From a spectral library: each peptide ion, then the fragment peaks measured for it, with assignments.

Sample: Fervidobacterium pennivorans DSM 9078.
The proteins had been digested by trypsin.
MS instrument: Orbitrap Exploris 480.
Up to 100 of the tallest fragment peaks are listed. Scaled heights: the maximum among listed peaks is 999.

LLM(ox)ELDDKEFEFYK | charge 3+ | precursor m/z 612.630
1281.6287   53,
1220.5223   51,
1105.5181   40 "y8",
1045.5873   49,
1035.5159   126,
932.5066   121,
923.4919   62,
906.4572   140,
893.4705   69,
890.4991   40,
862.4000   100 "y6",
861.9056   40 "y13^2",
858.4694   50,
853.4675   628,
852.9727   53,
832.9327   42,
805.3649   57 "y12^2",
804.4562   45,
803.4658   162,
797.3772   44,
795.4016   109,
793.3790   340,
779.9326   616,
779.4326   92,
773.3678   56,
772.4161   49,
771.4241   95,
765.3787   39,
754.4091   58,
733.3600   45 "y5",
723.3931   363,
722.8845   124,
697.8665   45,
690.3799   139,
689.3608   49,
673.3552   44,
666.8495   223,
666.3448   104,
664.3394   109,
658.3363   56,
656.3223   41,
649.3200   49,
636.3425   51,
632.3617   42,
606.3375   67,
602.3286   127,
601.8253   112,
594.3188   52,
562.3211   116,
561.3311   46,
560.3196   101,
551.2526   193,
488.2741   249,
487.7723   157,
457.2376   69 "y3",
422.2148   66,
371.2452   37,
347.2310   50,
332.6747   48,
310.1757   39 "y2",
294.1527   37,
280.6673   102,
276.1706   67,
265.1172   63,
261.1595   72,
249.0909   44,
243.1336   135,
242.1489   40,
240.0985   37,
237.1233   336,
234.1441   94,
231.1488   74,
227.1744   72 "b2",
226.5648   290,
226.5332   122,
226.1195   39,
217.1373   46,
216.0974   54,
215.1384   94,
211.1442   50,
207.1131   37,
203.1203   63,
201.0858   44,
199.1801   266 "a2",
197.1642   57,
197.1292   65,
180.1008   39,
175.1184   171,
175.0873   62,
173.0921   47,
171.1122   38,
155.1177   79,
155.0805   39,
147.1127   188 "y1",
147.0763   64 "y2-NH3^2",
136.0754   316 "imm Y",
130.0865   79 "y1-NH3",
130.0498   41,
129.1020   999 "y1-H2O",
120.0805   539 "imm F"
Match probability: 99%

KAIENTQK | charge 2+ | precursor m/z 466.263
813.4202   38,
803.4233   419 "y7",
786.3974   85 "y7-NH3",
785.4158   73 "b7",
775.4025   50,
732.3876   307 "y6",
731.3837   104,
714.3660   187,
697.3340   23,
689.3698   25,
674.3845   25,
671.3560   23,
658.3277   19,
657.3531   70 "b6",
640.3239   28 "b6-NH3",
639.3322   25,
619.3037   154 "y5",
602.2905   32,
601.2986   42 "y5-H2O",
575.2884   42,
557.2830   33,
556.3085   32 "b5",
539.2820   52 "b5-NH3",
529.2571   30,
511.2529   40,
490.2659   95 "y4",
473.2353   20 "y4-NH3",
457.7516   159 "precursor-NH3^2",
457.2455   65,
449.2196   66,
448.2255   132,
447.2512   21,
444.2432   96,
442.2681   30 "b4",
435.7289   28,
432.1920   37,
431.2030   88,
428.2143   31 "int(AIEN)",
424.2501   17 "b4-H2O",
415.7318   37,
411.8209   17,
388.1959   20,
376.2191   68 "y3",
375.0853   17,
366.1986   81,
345.1430   23 "int(ENT)",
339.1407   30,
338.1819   50,
336.2011   53,
334.2165   27,
332.7037   316,
331.6870   71,
331.2195   23,
324.1898   24,
323.1738   33,
321.1569   33,
320.6780   22,
315.1850   29,
313.2214   60 "b3",
295.2140   27 "b3-H2O",
278.1498   29,
275.1716   50 "y2",
274.1172   25,
264.1364   24,
258.1454   88 "y2-NH3",
257.1600   44 "y2-H2O",
247.1070   31,
244.1286   20,
240.1335   34,
234.1447   344,
233.1133   32,
232.1186   42,
231.1150   30,
230.1143   30,
226.5533   240,
216.1341   78,
213.1234   38 "b4-NH3^2",
205.1162   52,
203.1217   114,
201.1245   38,
200.1387   72 "b2",
187.1434   36,
185.1284   33,
183.1124   79 "b2-NH3",
182.1297   34 "b2-H2O",
175.1187   415,
173.1286   366,
158.0917   100,
157.1336   20,
155.1174   93,
147.1128   254 "y1",
130.0866   130 "y1-NH3",
129.1022   999 "y1-H2O"
Match probability: 99%

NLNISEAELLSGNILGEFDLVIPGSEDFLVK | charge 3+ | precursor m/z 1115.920
1790.8386   222,
1789.8170   83,
1693.7999   45,
1621.9462   45,
1583.7990   54,
1468.7649   83 "b14",
1337.6954   52,
1316.7213   45 "y12",
1314.7228   42,
1242.6206   51 "b12+i",
1241.6185   45 "b12",
1240.6333   42,
1224.5942   48 "b12-NH3",
1223.6227   52 "b12-H2O",
1222.6196   49,
1203.6631   143 "y11",
1184.6221   67 "b11",
1128.5570   71,
1127.5867   52,
1104.5920   280 "y10",
1103.5782   63,
1099.5454   49,
1098.5796   132,
1097.5862   130 "b10",
1087.5763   57 "y10-NH3",
1084.5734   41,
1060.5599   44,
1057.5306   51,
1047.5015   45,
1046.5146   61,
1039.5448   44,
1029.5201   54,
1014.5093   54,
1003.5173   41,
991.5067   999 "y9",
984.4943   131 "b9",
967.4770   92 "b9-NH3",
966.4745   53 "b9-H2O",
959.4947   47,
958.4680   54,
933.4224   58,
894.4532   84 "y8",
871.4229   107 "b8",
861.4615   48,
854.3958   50 "b8-NH3",
853.4398   46,
845.4054   125,
799.4202   41,
789.4059   49,
762.3803   41,
758.4064   52,
757.3785   42,
746.3337   136,
742.3721   51 "b7",
674.3770   44,
671.3388   55 "b6",
661.3108   51,
654.3123   51 "b6-NH3",
653.3229   59 "b6-H2O",
627.3510   58,
615.2403   44,
598.3466   43,
570.3295   51,
562.2460   53,
506.3345   80 "y4",
496.2593   87 "y9^2",
486.1790   53 "int(PGSED)",
463.2668   151,
455.2593   91 "b4",
449.1656   63 "int(GEFD)",
372.1862   50 "int(LSGN)",
371.1546   52 "int(PGSE)",
347.2001   56,
342.1753   103 "b3",
328.2013   102,
327.2028   363,
298.1385   52,
296.1941   46,
263.1017   42,
259.0933   66,
253.1287   214,
244.1301   57,
243.1339   50,
233.0936   43,
232.1166   126,
229.1166   49,
228.1340   234 "b2",
226.5619   731,
226.5301   173,
213.1596   143,
201.1228   59,
200.1387   137 "a2",
187.0712   64,
185.1637   89,
175.1185   83,
159.0911   100,
147.1123   68 "y1",
136.0752   87,
129.1020   67 "y1-H2O",
120.0803   131 "imm F"
Match probability: 99%

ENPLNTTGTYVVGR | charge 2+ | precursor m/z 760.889
1402.6765   19,
1277.6835   240 "y12",
1261.6708   17,
1260.6379   33,
1259.6758   17 "y12-H2O",
1232.7604   18,
1191.6060   26,
1181.6212   112,
1180.6368   199 "y11",
1164.5972   18,
1163.6080   45 "y11-NH3",
1162.6367   17,
1067.5470   999 "y10",
1050.5221   229 "y10-NH3",
1049.5398   128 "y10-H2O",
1033.4958   14,
1032.5192   24,
1023.5237   20,
1006.5081   16,
953.5042   599 "y9",
936.4801   20 "y9-NH3",
935.4991   42 "y9-H2O",
930.4468   15,
917.4872   24,
909.4905   20,
852.4564   535 "y8",
834.4421   33 "y8-H2O",
751.4090   451 "y7",
743.8552   18,
734.3605   27,
733.3986   19 "y7-H2O",
694.3908   78 "y6",
693.8533   15,
652.3024   24,
651.3079   18 "b6-H2O",
639.3448   250 "y12^2",
634.2903   14,
630.8344   230 "y12-NH3^2",
630.3405   127 "y12-H2O^2",
621.8362   38,
621.3293   35,
612.8276   16,
608.3245   22,
605.2892   16,
593.3412   75 "y5",
581.8135   15 "y11-H2O^2",
568.2614   19,
551.2491   14 "b5-NH3",
534.2117   16,
533.2305   15,
525.2685   28 "y10-H2O^2",
509.2700   28,
505.2416   26,
492.2426   15,
491.2568   17,
454.2302   54 "b4",
437.2044   35 "b4-NH3",
436.2173   46 "b4-H2O",
430.2767   85 "y4",
426.2335   142 "a4",
419.1986   12,
409.2102   23,
408.2248   90,
398.2386   18,
391.1972   29,
381.2176   17,
341.1453   119 "b3",
331.2078   137 "y3",
325.1869   311 "int(NPL)",
324.1224   48 "b3-NH3",
323.1353   181 "b3-H2O",
313.1501   23 "a3",
312.1568   41,
308.1605   21,
297.1910   19,
295.1407   55,
280.1660   14,
278.1125   16,
271.6315   15,
244.0927   363 "b2",
232.1404   209 "y2",
228.1718   13,
228.1346   22 "int(LN)",
227.0658   23 "b2-NH3",
226.5528   249,
226.5209   20,
226.5158   15,
226.1098   22,
226.0823   173 "b2-H2O",
216.0983   78 "a2",
215.1112   19 "y2-NH3",
211.1441   211 "int(PL)",
209.0558   35,
199.0723   68,
198.0871   23,
188.1027   18,
183.1492   440 "int(PL-CO)",
181.0613   35,
175.1192   53 "y1",
129.1027   19
Match probability: 99%